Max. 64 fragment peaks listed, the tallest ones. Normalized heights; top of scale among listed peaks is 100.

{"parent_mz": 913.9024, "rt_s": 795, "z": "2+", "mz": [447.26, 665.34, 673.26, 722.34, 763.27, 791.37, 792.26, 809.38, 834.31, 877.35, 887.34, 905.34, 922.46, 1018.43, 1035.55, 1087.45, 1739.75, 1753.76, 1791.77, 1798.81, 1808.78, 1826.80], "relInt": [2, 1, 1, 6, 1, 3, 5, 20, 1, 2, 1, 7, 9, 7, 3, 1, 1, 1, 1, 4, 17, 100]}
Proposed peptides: unknown

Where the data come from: Sample origin: Homo sapiens. Enzyme: trypsin. The instrument was timsTOF Pro, and the fragmentation method was CID.